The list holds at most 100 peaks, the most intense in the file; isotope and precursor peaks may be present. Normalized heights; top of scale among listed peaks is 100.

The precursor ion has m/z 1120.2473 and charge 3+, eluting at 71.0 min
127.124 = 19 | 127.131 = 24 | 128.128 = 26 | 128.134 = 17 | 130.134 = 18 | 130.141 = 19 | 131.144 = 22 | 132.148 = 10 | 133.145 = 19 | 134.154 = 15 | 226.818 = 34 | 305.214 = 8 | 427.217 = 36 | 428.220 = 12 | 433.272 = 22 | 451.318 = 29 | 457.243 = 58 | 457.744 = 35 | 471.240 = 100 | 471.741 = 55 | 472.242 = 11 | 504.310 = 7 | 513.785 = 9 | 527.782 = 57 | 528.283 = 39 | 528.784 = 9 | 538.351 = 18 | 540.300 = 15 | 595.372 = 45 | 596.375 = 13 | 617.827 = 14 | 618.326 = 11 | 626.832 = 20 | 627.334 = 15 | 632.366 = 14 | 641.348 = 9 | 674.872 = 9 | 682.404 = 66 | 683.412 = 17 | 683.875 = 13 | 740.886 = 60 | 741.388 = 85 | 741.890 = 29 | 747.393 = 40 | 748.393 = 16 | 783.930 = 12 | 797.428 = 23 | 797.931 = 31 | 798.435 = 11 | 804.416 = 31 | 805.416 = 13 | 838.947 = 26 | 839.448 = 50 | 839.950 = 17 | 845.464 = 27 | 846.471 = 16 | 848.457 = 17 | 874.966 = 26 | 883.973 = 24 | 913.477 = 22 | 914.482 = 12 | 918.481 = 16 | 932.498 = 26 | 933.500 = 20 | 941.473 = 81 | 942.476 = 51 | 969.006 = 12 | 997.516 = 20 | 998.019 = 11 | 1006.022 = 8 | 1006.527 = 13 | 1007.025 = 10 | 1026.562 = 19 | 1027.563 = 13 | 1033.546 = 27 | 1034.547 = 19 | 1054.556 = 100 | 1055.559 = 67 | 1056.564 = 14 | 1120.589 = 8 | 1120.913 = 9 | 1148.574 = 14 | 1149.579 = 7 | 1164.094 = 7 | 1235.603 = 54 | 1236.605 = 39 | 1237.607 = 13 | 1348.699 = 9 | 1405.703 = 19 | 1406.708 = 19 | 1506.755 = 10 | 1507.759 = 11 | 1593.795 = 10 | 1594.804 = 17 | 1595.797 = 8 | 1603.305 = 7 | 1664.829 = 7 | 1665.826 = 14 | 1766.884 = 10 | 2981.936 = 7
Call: (+304.21)-QAQDGHLPTLDLTASTGISDTSYSGSK(+304.21)
Estimated probability: 99%
Alternative assignments: none close
Molecular formula: C131[13C]14H234N34[15N]4O52
Calculated monoisotopic mass: 3357.7185 Da
Mass error: +0.5 ppm
Backbone bonds with an ion: 24 of 26
Precursor neutral mass: 3357.720 Da
Residues whose order the peaks leave open: P8-T9, L10-D11
What each peak is:
471.240	b(6)^2+
1054.556	b(7)
741.388	b(11)^2+ M+1
941.473	b(6)
1055.559	b(7) M+1
682.404	y(4)
740.886	b(11)^2+
527.782	b(7)^2+
471.741	b(6)^2+ M+1
1235.603	y(9)
942.476	b(6) M+1
839.448	b(13)-NH3^2+
595.372	y(3)
747.393	b(4)
528.283	b(7)^2+ M+1
1236.605	y(9) M+1
427.217	internal PTLD
797.931	b(12)^2+ M+1
804.416	b(5)
741.890	b(11)^2+ M+2
451.318	y(1)
1033.546	y(7)
845.464	y(5)
128.128	reporter ion
874.966	b(14)-NH3^2+
932.498	y(6)
838.947	b(13)-H2O^2+
127.131	reporter ion
797.428	b(12)^2+
131.144	reporter ion
913.477	a(6)
433.272	b(1)
997.516	b(17)-NH3^2+
626.832	b(9)^2+
933.500	y(6) M+1
1034.547	y(7) M+1
1406.708	y(11) M+1
1405.703	y(11)
130.141	reporter ion
127.124	reporter ion
133.145	reporter ion
1026.562	a(7)
130.134	reporter ion
538.351	y(2)
683.412	y(4) M+1
128.134	reporter ion
839.950	b(13)-NH3^2+ M+1
1594.804	y(13) M+1
748.393	b(4) M+1
846.471	y(5) M+1
918.481	b(15)-NH3^2+
540.300	internal PTLDL
627.334	b(9)^2+ M+1
134.154	reporter ion
632.366	b(3)
1056.564	b(7) M+2
617.827	b(9)-H2O^2+
1148.574	y(8)
1665.826	y(14) M+1
1006.527	b(17)^2+ M+1
596.375	y(3) M+1
805.416	b(5) M+1
1027.563	a(7) M+1
1237.607	y(9) M+2
428.220	internal PTLD M+1
914.482	a(6) M+1
969.006	b(16)-NH3^2+
998.019	b(17)-NH3^2+ M+1
798.435	b(12)^2+ M+2
618.326	b(9)-H2O^2+ M+1
1507.759	y(12) M+1
472.242	b(6)^2+ M+2
1593.795	y(13)
1007.025	b(17)^2+ M+2
132.148	reporter ion
1506.755	y(12)
641.348	internal PTLDLT
528.784	b(7)^2+ M+2
1348.699	y(10)
305.214	whole tag
1006.022	b(17)^2+
1595.797	y(13) M+2
1664.829	y(14)
1149.579	y(8) M+1
504.310	b(2)

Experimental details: The protease used was trypsin. Which instrument? Orbitrap Fusion Lumos.